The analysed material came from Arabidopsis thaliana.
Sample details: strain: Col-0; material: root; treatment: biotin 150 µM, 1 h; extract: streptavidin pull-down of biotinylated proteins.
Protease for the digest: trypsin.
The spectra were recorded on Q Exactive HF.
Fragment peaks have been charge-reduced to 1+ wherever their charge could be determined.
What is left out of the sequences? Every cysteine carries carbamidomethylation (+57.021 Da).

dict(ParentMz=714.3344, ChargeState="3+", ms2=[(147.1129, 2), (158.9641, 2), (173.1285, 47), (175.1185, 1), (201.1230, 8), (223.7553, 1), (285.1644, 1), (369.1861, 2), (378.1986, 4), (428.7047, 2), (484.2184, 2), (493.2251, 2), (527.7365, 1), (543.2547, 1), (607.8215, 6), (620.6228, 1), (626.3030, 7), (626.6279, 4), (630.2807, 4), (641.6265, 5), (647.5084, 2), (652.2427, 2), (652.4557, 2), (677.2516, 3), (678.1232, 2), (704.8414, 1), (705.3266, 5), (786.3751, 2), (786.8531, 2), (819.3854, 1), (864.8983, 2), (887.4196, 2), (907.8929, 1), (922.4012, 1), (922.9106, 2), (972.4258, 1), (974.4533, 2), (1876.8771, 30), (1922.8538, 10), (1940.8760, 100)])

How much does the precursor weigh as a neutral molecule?
Neutral mass = 3 × (m/z − 1.00728) = 2139.981 Da.

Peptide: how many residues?
The peptide is 20 residues long.

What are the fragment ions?
y1 (147.1129), y4 (378.1986), y5 (493.2251), y6 (630.2807), y8 (786.3751), y9 (887.4196), y10 (974.4533), y15^2 (786.8531), y16^2 (864.8983), y18 (1940.8760), b2 (201.1230), y18-64 (1876.8771), y18-18 (1922.8538), a2 (173.1285), PDR internal (369.1861)

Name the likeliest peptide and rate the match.
SLPDRPPEM[Oxidation]QSTGVHDGSSK
P(correct): 99%

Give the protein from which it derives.
non-specific serine/threonine protein kinase (C24_LOCUS9561, A0A5S9X3M0), residues 318 to 337 (other genes whose proteins hold it: 2).

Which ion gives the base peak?
The peak at m/z 1940.8760 is assigned to y18, which represents the last 18 residues (PDRPPEMQSTGVHDGSSK), charge 1+.